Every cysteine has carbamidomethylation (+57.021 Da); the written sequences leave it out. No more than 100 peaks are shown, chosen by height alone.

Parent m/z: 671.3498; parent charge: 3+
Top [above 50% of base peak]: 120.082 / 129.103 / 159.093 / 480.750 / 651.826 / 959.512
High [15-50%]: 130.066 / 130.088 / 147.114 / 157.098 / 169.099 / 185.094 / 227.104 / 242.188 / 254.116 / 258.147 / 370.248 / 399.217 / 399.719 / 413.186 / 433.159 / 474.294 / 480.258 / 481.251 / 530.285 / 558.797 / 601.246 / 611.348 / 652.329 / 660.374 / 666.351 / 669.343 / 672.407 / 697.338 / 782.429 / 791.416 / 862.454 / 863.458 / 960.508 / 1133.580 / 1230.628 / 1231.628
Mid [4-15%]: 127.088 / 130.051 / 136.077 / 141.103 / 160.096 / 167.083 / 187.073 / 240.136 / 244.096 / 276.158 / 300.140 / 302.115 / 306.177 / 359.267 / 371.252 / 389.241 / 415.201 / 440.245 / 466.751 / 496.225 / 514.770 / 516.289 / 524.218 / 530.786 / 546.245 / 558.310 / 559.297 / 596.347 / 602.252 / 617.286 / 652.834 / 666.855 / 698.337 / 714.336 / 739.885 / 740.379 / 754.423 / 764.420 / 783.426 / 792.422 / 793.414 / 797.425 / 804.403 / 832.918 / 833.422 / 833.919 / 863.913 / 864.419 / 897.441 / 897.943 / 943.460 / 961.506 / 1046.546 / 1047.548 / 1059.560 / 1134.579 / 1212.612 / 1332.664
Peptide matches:
1) IKQPEWPSSPAMWDLVK (99%)
PTMs: none
Molecular formula: C94H142N22O25S
Intensity explained: 48%
Backbone bonds with an ion: 13 of 16
Measured neutral mass: 2011.028 Da
Order taken from the database: I1-K2, P4-E5, L15-V16
Ion assignments:
147.11	y1+
359.27	y3+
474.29	y4+
660.37	y5+
791.42	y6+
862.45	y7+
959.51	y8+
480.26	y8++
1046.55	y9+
1133.58	y10+
1230.63	y11+
242.19	b2+
370.25	b3+
596.35	b5+
782.43	b6+
440.25	b7++
129.10	y1-H2O+
130.09	y1-NH3+
514.77	y9-H2O++
1212.61	y11-H2O+
764.42	b6-H2O+
300.14	int(PAM)
413.19	int(PEW)
415.20	int(WDL)
433.16	int(MWD)
546.25	int(MWDL)
601.25	int(PAMWD)
714.34	int(PAMWDL)
159.09	W immonium
160.10	W immonium 13C
371.25	b3+ 13C
602.25	int(PAMWD) 13C
783.43	b6+ 13C
792.42	y6+ 13C
863.46	y7+ 13C
960.51	y8+ 13C
961.51	y8+ 13C2
1047.55	y9+ 13C
1134.58	y10+ 13C
1231.63	y11+ 13C

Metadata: Protease used: trypsin. Spectra were acquired by HCD fragmentation; the instrument was Orbitrap Exploris 480.